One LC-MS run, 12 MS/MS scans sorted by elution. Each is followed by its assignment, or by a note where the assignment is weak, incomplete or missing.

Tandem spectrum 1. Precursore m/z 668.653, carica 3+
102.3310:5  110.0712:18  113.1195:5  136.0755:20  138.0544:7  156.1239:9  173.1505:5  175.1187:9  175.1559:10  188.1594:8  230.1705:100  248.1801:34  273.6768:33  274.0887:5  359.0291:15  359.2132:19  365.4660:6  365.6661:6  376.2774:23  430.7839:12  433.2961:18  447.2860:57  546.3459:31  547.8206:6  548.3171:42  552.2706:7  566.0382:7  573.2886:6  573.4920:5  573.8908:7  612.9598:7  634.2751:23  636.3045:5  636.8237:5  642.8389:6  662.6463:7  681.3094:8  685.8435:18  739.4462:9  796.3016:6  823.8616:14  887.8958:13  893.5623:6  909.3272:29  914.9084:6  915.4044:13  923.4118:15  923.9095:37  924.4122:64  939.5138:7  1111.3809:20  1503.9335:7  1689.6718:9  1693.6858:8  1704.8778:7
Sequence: [TMT6plex]-EC[Carbamidomethyl]DC[Carbamidomethyl]DSDC[Carbamidomethyl]K[TMT6plex]K[TMT6plex] (confidence 65%)
Peak annotations: 376.2774 -> y1, 893.5623 -> y3, 447.2860 -> y3(2+), 548.3171 -> y5(2+), 685.8435 -> y7(2+), 359.2132 -> b1, 634.2751 -> b3, 909.3272 -> b5, 1111.3809 -> b7, 662.6463 -> parent-H2O(3+), 230.1705 -> whole tag

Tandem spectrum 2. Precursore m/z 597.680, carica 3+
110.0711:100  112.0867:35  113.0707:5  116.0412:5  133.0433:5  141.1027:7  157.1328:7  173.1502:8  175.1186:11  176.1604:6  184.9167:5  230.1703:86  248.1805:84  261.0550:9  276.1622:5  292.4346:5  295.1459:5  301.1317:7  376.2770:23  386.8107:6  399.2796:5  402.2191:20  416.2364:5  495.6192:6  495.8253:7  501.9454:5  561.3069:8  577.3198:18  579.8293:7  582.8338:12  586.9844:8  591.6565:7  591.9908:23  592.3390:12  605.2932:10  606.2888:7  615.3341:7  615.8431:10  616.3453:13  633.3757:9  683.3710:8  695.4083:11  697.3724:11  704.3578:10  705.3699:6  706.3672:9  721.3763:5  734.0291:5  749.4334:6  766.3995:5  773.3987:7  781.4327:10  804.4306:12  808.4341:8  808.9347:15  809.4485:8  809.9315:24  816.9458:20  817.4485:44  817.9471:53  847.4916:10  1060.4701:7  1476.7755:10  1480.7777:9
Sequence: [TMT6plex]-GDVNGEK[TMT6plex]EQK[TMT6plex] (confidence 60%)
Peak annotations: 376.2770 -> y1, 633.3757 -> y3, 495.8253 -> y4(2+), 695.4083 -> y8(2+), 402.2191 -> b2, 615.3341 -> b4, 579.8293 -> b7(2+), 616.3453 -> y3-NH3, 230.1703 -> whole tag

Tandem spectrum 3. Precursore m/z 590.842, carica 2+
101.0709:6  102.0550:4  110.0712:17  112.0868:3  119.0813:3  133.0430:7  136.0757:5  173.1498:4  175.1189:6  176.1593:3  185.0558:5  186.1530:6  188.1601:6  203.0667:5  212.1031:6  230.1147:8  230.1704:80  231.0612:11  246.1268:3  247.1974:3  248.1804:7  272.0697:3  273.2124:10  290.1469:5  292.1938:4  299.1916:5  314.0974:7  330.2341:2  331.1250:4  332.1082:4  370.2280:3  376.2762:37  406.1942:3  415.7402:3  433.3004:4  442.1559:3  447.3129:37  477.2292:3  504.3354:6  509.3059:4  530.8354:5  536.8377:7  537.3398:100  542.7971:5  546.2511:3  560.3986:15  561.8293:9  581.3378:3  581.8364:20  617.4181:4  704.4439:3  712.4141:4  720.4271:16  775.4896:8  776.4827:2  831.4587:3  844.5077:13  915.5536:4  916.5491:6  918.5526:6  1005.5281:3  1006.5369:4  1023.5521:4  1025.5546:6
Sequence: [TMT6plex]-C[Carbamidomethyl]SSVAAK[TMT6plex] (confidence 40%)
Peak annotations: 376.2762 -> y1, 447.3129 -> y2, 617.4181 -> y4, 704.4439 -> y5, 477.2292 -> b2, 546.2511 -> b3-H2O, 581.8364 -> parent-H2O(2+), 133.0430 -> immonium C(cam), 230.1704 -> whole tag

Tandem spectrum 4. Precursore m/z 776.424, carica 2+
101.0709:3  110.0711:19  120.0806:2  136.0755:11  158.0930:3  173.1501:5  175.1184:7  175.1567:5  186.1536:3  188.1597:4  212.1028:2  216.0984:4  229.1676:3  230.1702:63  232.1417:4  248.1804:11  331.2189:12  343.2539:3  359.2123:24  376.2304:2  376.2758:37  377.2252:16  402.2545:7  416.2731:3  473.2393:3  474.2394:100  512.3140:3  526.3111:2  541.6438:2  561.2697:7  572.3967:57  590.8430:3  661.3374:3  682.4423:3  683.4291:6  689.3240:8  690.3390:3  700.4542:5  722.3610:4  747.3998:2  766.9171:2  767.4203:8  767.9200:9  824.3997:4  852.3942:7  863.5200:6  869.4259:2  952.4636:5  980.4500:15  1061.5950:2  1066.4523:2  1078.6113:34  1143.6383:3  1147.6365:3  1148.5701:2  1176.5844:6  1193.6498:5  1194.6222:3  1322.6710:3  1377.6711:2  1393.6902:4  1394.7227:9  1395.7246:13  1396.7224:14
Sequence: no confident match

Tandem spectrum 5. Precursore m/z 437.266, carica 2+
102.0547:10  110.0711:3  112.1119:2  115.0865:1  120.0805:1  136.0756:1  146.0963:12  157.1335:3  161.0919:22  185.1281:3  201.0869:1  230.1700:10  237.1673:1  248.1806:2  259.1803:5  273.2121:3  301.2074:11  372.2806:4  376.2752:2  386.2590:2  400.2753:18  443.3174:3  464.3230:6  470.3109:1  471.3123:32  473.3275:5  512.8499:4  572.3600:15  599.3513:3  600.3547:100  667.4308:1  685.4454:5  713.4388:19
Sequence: [TMT6plex]-AVAELAA (confidence 55%)
Peak annotations: 161.0919 -> y2, 301.2074 -> b1, 400.2753 -> b2, 471.3123 -> b3, 600.3547 -> b4, 713.4388 -> b5, 273.2121 -> a1, 372.2806 -> a2, 443.3174 -> a3, 572.3600 -> a4, 685.4454 -> a5, 157.1335 -> int(LA-CO), 185.1281 -> int(LA), 201.0869 -> int(AE), 102.0547 -> immonium E, 230.1700 -> whole tag

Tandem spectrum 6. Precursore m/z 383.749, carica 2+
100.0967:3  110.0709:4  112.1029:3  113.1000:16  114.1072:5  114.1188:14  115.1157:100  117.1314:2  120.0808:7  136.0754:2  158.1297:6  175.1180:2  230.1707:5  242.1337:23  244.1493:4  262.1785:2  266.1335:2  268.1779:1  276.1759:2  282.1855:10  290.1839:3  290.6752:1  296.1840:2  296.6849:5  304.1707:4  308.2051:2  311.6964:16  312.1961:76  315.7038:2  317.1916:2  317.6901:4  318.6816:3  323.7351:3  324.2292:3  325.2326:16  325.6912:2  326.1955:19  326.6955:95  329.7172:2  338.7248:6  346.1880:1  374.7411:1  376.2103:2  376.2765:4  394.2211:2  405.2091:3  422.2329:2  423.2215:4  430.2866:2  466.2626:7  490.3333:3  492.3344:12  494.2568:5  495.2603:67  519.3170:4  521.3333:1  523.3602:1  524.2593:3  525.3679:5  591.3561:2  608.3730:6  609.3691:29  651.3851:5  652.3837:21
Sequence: no confident match

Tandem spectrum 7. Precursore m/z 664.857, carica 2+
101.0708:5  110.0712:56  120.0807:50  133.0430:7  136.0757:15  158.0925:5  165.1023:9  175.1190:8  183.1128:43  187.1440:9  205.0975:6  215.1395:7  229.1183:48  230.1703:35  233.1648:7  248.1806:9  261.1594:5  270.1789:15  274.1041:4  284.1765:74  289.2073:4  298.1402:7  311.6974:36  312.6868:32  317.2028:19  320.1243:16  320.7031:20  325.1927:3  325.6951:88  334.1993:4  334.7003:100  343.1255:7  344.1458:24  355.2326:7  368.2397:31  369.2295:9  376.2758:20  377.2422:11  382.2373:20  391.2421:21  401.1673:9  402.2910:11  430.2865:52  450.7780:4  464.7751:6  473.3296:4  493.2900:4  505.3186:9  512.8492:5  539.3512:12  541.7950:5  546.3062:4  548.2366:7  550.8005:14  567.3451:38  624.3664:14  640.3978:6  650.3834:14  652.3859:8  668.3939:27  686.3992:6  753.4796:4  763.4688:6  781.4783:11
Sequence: not identified

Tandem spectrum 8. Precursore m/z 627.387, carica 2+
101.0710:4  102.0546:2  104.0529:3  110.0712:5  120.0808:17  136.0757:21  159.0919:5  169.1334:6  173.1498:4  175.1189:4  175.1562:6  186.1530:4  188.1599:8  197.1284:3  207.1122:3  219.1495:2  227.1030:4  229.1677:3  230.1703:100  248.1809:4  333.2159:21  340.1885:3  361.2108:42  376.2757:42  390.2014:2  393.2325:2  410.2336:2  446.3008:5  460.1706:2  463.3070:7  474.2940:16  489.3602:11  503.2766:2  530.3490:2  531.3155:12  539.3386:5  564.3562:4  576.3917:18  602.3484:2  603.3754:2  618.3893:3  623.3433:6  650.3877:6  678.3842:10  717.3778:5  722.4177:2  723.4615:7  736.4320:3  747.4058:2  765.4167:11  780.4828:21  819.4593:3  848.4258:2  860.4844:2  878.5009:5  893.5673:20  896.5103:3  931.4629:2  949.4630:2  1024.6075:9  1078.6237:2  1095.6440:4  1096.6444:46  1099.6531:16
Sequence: [TMT6plex]-MLGISFK[TMT6plex] (confidence 35%)
Peak annotations: 376.2757 -> y1, 723.4615 -> y4, 780.4828 -> y5, 893.5673 -> y6, 361.2108 -> b1, 474.2940 -> b2, 531.3155 -> b3, 878.5009 -> b6, 860.4844 -> b6-H2O, 333.2159 -> a1, 446.3008 -> a2, 618.3893 -> parent-H2O(2+), 104.0529 -> immonium M, 120.0808 -> immonium F, 230.1703 -> whole tag

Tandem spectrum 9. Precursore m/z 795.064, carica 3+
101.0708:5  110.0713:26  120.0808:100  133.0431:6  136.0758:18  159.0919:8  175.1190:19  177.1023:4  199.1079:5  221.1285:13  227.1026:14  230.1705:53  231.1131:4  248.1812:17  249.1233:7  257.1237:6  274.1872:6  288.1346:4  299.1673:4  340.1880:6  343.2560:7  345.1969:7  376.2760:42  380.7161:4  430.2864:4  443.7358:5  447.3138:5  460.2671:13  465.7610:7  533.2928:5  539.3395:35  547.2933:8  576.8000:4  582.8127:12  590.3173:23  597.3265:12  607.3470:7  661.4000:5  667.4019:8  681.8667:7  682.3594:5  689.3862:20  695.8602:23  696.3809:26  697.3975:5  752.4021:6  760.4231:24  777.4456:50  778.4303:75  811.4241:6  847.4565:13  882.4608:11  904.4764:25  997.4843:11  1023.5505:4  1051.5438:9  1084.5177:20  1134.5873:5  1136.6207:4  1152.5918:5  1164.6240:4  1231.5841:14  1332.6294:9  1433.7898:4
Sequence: [TMT6plex]-LSC[Carbamidomethyl]VASGLTFSSYSM[Oxidation]SWVR (confidence 45%)
Peak annotations: 175.1190 -> y1, 274.1872 -> y2, 460.2671 -> y3, 547.2933 -> y4, 343.2560 -> b1, 430.2864 -> b2, 590.3173 -> b3, 689.3862 -> b4, 760.4231 -> b5, 847.4565 -> b6, 904.4764 -> b7, 120.0808 -> immonium F, 133.0431 -> immonium C(cam), 136.0758 -> immonium Y, 159.0919 -> immonium W, 230.1705 -> whole tag

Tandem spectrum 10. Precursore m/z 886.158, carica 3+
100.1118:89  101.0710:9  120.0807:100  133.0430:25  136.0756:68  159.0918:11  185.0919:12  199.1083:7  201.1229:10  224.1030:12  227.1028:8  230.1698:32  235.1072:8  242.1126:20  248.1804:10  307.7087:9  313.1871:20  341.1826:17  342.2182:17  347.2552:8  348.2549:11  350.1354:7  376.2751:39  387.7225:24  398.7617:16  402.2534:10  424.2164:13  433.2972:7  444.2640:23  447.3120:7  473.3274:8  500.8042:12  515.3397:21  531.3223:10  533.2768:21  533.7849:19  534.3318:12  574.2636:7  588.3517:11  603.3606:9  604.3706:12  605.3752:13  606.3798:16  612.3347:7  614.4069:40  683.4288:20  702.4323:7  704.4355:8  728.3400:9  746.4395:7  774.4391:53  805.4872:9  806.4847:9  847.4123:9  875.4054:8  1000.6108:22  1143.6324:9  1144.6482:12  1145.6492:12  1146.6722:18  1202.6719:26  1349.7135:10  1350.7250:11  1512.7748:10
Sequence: unassigned

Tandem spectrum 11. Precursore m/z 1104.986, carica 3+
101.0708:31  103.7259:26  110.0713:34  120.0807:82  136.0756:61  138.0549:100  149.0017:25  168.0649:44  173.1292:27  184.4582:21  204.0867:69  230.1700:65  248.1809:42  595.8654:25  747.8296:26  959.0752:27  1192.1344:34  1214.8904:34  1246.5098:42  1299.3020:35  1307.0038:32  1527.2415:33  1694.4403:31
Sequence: no confident match

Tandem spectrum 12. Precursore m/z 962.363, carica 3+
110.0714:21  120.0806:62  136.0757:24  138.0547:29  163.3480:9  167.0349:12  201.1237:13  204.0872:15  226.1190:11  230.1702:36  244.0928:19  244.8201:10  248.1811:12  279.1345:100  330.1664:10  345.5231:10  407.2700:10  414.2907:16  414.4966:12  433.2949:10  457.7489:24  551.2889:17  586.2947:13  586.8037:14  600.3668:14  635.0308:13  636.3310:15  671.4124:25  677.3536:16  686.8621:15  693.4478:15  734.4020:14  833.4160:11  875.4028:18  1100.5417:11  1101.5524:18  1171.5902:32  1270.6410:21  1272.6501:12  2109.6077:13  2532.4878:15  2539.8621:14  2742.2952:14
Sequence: unidentified

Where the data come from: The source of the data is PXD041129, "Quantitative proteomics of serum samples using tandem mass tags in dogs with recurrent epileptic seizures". Organism: Canis lupus. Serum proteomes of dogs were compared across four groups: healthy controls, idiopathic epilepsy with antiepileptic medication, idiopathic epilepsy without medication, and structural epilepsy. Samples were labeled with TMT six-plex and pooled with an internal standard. Sample details: material: serum. Proteins were subjected to digestion with trypsin. Instrument of acquisition: Q Exactive.